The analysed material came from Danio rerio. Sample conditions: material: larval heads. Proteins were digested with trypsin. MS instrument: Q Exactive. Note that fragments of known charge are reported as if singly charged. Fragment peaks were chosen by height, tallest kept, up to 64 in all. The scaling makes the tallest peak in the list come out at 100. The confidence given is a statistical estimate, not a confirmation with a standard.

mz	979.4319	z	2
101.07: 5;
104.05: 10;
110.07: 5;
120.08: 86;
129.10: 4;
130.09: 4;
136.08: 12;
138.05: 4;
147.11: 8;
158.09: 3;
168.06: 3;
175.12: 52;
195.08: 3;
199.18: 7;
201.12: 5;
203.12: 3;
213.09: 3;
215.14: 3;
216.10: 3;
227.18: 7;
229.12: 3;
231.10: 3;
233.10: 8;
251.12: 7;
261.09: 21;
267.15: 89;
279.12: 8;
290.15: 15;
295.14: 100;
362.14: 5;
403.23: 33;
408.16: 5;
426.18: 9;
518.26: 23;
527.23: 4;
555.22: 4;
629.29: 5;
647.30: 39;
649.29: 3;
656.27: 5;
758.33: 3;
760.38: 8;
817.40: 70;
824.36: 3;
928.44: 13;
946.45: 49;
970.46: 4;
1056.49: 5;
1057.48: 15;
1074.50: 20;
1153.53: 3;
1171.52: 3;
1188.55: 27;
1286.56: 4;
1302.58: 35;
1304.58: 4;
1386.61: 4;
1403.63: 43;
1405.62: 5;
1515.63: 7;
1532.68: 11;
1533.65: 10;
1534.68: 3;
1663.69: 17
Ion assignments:
ion	m/z
y1	175.12
y2	290.15
y3	403.23
y4	518.26
y5	647.30
y6	760.38
y7	817.40
y8	946.45
y9	1074.50
y10	1188.55
y11	1302.58
y12	1403.63
y13	1532.68
b2	295.14
b3	426.18
b4	555.22
b5	656.27
y1-NH3	158.09
y5-H2O	629.29
y8-H2O	928.44
y9-H2O	1056.49
y9-NH3	1057.48
y10-NH3	1171.52
y12-NH3	1386.61
y13-NH3++	758.33
a2	267.15
a4	527.23
internal-DL-CO	201.12
internal-ET-H2O	213.09
internal-TN	216.10
internal-DL	229.12
internal-ET	231.10
internal-ME-CO	233.10
internal-FM-CO	251.12
internal-ME	261.09
internal-FM	279.12
internal-MET	362.14
internal-FME	408.16
imm Q	101.07
imm M	104.05
imm F	120.08
Top candidate: FFMETNNQEGIEDLDR, high, 99%
Mass error: -1.6 ppm | Share of listed intensity explained: 87% | From protein: Actinodin2 (and2, A9JRX1) | Taxon: Danio rerio | Stretches of unproven order: none